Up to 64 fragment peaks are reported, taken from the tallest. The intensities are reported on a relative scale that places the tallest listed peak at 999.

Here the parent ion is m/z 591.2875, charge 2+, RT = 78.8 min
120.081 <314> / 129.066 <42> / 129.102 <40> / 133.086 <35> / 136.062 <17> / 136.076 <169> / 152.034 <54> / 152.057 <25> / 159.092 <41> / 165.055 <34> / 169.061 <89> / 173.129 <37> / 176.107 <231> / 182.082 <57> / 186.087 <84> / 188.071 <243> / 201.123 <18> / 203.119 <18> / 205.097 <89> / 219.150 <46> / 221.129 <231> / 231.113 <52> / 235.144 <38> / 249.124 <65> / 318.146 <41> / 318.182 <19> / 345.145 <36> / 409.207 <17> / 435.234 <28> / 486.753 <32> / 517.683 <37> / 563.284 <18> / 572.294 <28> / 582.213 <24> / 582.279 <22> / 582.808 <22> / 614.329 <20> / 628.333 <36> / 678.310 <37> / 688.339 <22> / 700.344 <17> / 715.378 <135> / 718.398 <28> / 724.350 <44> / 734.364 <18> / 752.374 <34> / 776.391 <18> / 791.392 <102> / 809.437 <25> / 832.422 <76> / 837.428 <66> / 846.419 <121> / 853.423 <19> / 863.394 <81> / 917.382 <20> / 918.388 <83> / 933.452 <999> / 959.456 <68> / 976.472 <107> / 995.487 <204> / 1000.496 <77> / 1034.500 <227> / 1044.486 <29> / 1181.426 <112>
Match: FTSMTRLYY
Conf.: very strong, 99%
Modifications: none | Calculated mass: 1180.5587 Da | Precursor error: +1.5 ppm | Share of listed intensity explained: 52% | Bond coverage: 8 of 8 | Protein match: Ras-related protein Rab-7L1 (RAB29, O14966) | Protein positions: 70-78 | Protein's organism: Homo sapiens | Precursor neutral mass: 1180.560 Da | Order taken from the database: none
Annotated peaks:
- y(7), 933.452
- Imm-F, 120.081
- a(2), 221.129
- y(8), 1034.500
- Imm-Y, 136.076
- y(5), 715.378
- y(6), 846.419
- b(8), 1000.496
- b(7), 837.428
- b(2), 249.124
- y(1), 182.082
- b(2)-H2O, 231.113
- b(6), 724.350
- b(3)-H2O, 318.146
- y(2), 345.145
- a(7), 809.437
- precursor-H2O²⁺, 582.279
- y(4), 614.329

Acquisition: Sample species: Homo sapiens. Conditions of this sample: material: primary tumor tissue (colon); clinical group: gastrointestinal stromal tumor; extract: HLA class I peptides (W6/32 immunoprecipitation). Take into account that no protease digestion was applied to these peptides. Which instrument? Orbitrap Ascend.